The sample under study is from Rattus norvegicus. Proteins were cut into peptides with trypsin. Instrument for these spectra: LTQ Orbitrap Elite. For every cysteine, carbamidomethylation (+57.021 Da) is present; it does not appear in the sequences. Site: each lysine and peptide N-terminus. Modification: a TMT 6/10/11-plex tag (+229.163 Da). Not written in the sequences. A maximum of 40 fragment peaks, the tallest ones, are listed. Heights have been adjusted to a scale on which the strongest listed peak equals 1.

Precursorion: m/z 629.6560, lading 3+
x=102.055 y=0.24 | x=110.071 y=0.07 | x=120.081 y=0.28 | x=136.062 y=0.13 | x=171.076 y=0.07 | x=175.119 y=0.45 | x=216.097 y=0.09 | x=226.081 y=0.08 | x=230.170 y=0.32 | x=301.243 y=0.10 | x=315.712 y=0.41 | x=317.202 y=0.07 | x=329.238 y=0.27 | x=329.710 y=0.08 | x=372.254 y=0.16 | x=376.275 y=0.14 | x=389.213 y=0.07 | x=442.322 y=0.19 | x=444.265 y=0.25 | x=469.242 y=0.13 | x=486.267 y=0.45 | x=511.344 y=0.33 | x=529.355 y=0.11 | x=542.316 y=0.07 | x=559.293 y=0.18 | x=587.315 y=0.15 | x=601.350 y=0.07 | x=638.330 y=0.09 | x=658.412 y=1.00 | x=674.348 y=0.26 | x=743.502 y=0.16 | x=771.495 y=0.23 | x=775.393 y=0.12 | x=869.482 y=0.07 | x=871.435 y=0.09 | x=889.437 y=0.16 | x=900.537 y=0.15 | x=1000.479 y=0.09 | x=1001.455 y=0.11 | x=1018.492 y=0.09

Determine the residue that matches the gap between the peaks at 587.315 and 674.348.
Gap 87.033: serine (S), residue mass 87.032.

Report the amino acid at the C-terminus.
R = arginine.

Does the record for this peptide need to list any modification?
Yes. Modification(s): phosphorylation on S3.

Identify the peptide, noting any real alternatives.
#1 VIS[Phospho]FIENTSTPVDR [99%]

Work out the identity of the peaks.
imm. E	102.055
imm. F	120.081
y1	175.119
internal NT	216.097
whole tag	230.170
a1	301.243
b1	329.238
y3	389.213
b2	442.322
y4-NH3	469.242
y4	486.267
b3-H3PO4	511.344
y5	587.315
b4-H3PO4	658.412
y6	674.348
b5-H3PO4	771.495
y7	775.393
b5	869.482
y8-H2O	871.435
y8	889.437
b6-H3PO4	900.537
y9-H2O	1000.479
y9-NH3	1001.455

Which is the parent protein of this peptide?
TBC1 domain family member 23 (Tbc1d23, D4AAH9), residues 505 to 518.

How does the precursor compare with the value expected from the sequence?
Error +3.8 ppm vs. calculated m/z 629.6536.